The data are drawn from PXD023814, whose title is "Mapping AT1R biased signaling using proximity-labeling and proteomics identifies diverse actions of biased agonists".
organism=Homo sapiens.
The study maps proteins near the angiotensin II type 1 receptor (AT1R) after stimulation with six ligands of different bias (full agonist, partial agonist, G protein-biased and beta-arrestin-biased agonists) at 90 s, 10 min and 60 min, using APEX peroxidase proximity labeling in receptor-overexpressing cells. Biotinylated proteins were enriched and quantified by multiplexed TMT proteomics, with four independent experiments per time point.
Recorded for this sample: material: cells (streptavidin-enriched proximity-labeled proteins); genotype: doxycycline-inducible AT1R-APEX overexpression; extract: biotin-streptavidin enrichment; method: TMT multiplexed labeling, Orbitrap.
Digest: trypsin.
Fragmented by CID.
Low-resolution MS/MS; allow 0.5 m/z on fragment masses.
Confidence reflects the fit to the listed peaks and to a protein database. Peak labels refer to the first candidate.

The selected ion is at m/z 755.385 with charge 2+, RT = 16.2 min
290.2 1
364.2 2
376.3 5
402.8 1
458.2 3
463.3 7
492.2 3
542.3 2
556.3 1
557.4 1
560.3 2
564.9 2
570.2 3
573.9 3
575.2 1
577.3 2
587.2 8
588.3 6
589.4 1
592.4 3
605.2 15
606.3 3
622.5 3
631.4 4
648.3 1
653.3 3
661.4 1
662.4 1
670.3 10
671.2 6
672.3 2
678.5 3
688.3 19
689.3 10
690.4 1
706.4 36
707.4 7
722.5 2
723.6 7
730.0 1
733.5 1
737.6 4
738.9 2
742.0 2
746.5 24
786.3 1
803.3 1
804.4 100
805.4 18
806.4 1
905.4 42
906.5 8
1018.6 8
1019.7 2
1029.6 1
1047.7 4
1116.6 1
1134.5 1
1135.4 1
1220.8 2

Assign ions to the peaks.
[(376.3, "y1 +K(+229.16)"), (463.3, "y2 +S"), (592.4, "y3 +E"), (707.4, "y4 +D"), (804.4, "y5 +P"), (905.4, "y6 +T"), (1018.6, "y7 +L"), (573.9, "y8^2+ +Q"), (631.4, "y9^2+ +D"), (364.2, "b3 +TFD"), (492.2, "b4 +Q"), (605.2, "b5 +L"), (706.4, "b6 +T"), (587.2, "b5-18"), (688.3, "b6-18"), (577.3, "a5"), (746.5, "precursor-18^2+"), (606.3, "b5 iso1"), (805.4, "y5 iso1"), (906.5, "y6 iso1"), (1019.7, "y7 iso1")]

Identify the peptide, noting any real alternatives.
* TFDQLTPDESK(+229.16) | 0.99

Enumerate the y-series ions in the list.
y1, y2, y3, y4, y5, y6, y7, y8 and y9.

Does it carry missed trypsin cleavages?
None.

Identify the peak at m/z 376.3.
The ion y1 gives the peak at m/z 376.3; it corresponds to the last residue (K), charge 1+.

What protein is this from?
Reticulocalbin-1 (RCN1, Q15293), residues 71 to 81.